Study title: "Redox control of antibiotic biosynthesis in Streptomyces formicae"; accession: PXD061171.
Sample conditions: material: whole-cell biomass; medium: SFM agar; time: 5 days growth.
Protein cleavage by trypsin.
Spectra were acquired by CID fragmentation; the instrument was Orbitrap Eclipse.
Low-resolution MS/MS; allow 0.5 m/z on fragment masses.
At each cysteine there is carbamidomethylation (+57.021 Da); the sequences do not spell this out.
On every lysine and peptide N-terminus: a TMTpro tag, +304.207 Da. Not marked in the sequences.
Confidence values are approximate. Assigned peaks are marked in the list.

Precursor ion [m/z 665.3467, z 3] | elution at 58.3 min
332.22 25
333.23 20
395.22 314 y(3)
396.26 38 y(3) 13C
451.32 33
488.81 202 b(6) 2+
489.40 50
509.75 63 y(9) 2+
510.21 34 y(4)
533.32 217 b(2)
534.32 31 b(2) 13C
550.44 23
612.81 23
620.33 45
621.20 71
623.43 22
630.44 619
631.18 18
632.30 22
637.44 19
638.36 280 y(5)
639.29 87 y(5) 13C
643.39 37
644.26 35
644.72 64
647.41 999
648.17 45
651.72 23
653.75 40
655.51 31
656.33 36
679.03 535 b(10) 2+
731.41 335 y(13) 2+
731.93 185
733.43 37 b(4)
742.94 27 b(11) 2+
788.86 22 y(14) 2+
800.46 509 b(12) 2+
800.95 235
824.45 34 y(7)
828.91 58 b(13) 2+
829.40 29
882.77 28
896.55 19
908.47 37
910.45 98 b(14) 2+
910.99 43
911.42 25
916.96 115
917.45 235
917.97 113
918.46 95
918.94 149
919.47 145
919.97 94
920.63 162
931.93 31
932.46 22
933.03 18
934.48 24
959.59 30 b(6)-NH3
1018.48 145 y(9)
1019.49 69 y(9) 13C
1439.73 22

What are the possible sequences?
LDSLSRPPADQDGYR - firm, 99%